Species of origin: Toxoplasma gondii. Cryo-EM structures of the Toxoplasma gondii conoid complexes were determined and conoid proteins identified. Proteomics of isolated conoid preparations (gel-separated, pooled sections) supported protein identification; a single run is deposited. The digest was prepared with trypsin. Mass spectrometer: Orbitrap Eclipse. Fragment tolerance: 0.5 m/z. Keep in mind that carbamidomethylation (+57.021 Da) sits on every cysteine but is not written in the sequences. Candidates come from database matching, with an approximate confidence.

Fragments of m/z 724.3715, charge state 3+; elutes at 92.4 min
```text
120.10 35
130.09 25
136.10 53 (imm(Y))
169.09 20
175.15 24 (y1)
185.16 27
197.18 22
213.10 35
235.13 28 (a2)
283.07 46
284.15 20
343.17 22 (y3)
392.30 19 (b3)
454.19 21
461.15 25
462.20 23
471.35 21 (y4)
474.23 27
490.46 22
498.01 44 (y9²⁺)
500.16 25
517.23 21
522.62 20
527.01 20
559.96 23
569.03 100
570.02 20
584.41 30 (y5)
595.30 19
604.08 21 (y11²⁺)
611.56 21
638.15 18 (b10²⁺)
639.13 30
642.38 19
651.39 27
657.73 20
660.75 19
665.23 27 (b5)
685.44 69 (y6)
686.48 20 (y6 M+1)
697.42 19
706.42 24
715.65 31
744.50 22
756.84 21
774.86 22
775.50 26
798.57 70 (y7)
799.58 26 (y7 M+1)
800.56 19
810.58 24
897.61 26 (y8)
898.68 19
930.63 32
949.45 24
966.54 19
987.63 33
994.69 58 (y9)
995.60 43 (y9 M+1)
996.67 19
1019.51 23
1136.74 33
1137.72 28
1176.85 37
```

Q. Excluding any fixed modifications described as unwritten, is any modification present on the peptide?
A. None to report.

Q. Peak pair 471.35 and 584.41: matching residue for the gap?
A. The spacing of 113.06 matches leucine or isoleucine (L/I), whose residue mass is 113.08.

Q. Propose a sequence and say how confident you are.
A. {"VYELCWNPDPVITLQPAR": "confident"}

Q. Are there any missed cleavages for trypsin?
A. No missed sites.

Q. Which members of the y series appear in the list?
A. y1, y3, y4, y5, y6, y7, y8, y9 and y11.

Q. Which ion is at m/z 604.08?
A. Identity of m/z 604.08: y11²⁺ - the last 11 residues (PDPVITLQPAR), charge 2+.

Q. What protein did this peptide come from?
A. Cysteine repeat modular protein B (TGRH88_015880, A0A7J6KC99), residues 2600 to 2617.